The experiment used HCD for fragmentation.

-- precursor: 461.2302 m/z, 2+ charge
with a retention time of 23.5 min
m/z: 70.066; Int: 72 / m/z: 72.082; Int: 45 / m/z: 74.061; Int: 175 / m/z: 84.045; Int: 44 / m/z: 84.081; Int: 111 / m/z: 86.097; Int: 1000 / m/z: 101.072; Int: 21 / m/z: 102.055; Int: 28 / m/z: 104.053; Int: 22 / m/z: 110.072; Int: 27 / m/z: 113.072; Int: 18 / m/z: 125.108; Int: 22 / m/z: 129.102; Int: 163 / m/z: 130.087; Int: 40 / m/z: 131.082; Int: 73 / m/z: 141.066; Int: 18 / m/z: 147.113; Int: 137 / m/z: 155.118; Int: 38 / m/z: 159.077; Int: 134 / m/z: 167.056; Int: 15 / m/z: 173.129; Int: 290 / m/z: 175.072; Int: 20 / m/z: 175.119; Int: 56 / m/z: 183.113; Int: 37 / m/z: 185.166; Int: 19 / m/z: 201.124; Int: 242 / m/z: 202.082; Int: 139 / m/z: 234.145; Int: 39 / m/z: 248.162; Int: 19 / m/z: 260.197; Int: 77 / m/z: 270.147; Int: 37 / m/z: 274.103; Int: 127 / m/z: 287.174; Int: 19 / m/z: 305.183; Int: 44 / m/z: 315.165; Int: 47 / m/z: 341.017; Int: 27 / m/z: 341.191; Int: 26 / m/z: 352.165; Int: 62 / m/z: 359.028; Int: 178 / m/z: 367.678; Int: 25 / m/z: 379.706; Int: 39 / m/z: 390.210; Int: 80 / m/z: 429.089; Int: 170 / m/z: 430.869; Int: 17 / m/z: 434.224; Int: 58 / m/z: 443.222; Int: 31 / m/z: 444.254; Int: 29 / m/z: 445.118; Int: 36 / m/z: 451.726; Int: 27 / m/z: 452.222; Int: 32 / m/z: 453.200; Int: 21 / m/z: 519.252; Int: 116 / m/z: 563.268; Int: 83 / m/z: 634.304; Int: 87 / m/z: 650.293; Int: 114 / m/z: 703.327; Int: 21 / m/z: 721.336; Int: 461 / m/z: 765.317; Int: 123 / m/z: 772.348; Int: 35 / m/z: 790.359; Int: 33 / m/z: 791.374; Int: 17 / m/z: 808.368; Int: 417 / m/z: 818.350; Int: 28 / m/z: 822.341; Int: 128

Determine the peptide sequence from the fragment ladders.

For the precursor at m/z 461.2302 in charge state 2+, the neutral mass is 920.446 Da.

From the C-terminus, the y series, with water plus one proton (19.018) as its origin:
y1 147.113: +128.095 = K
y2 234.145: +87.032 = S
y3 305.183: +71.038 = A
y4 434.224: +129.041 = E
y5 563.268: +129.044 = E
y6 634.304: +71.036 = A
y7 721.336: +87.032 = S
y8 808.368: +87.032 = S
The last y ion falls 113.09 short of MH+, which corresponds to L/I

Spectrum assigned to LSSAEEASK (calc. 920.445 Da). The masses do not tell L from I, so that choice is not read from the ladders.

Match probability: 99%
Fragment annotation: 84.05 [Imm-E-H2O] | 84.08 [Imm-K-NH3] | 86.10 [Imm-L/I] | 102.06 [Imm-E] | 129.10 [y1-H2O+] | 130.09 [y1-NH3+] | 131.08 [internal SA-CO] | 141.07 [internal SA-H2O] | 147.11 [y1+] | 159.08 [internal SA] | 173.13 [a2+] | 175.07 [internal SS] | 183.11 [b2-H2O+] | 201.12 [b2+] | 234.15 [y2+] | 270.15 [b3-H2O+] | 287.17 [y3-H2O+] | 305.18 [y3+] | 352.17 [y7-H2O++] | 434.22 [y4+] | 452.22 [prec-H2O++] | 563.27 [y5+] | 634.30 [y6+] | 703.33 [y7-H2O+] | 721.34 [y7+] | 790.36 [y8-H2O+] | 808.37 [y8+]